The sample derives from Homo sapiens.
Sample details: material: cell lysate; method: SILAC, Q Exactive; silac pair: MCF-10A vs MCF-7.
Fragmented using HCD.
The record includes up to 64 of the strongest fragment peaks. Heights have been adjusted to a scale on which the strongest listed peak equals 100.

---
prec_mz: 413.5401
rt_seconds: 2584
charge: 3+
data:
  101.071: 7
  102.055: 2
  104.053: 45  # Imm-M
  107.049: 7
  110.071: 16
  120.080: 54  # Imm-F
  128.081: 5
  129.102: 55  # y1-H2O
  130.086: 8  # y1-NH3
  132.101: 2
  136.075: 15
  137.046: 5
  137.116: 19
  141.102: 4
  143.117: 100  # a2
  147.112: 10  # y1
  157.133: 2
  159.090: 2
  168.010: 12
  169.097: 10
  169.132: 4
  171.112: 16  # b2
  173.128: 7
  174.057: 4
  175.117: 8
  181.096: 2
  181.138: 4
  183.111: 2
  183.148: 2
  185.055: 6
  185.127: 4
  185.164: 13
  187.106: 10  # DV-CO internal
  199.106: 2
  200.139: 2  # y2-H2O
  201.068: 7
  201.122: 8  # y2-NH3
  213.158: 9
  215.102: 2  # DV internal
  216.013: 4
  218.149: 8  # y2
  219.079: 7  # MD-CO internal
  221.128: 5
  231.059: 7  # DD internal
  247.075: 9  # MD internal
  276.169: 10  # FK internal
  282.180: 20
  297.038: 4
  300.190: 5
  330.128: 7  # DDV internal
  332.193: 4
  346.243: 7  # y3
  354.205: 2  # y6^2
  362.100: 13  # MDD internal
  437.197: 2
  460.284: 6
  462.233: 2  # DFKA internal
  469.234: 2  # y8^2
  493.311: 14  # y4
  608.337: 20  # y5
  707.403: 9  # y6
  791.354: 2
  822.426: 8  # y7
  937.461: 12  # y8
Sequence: GLMDDVDFKAK
Est. probability: 99%
Monoisotopic mass: 1237.6013 Da | Intensity explained: 65% | Species: Homo sapiens | Precursor neutral mass: 1237.598 Da | Order not fixed by the main ion series: G1-L2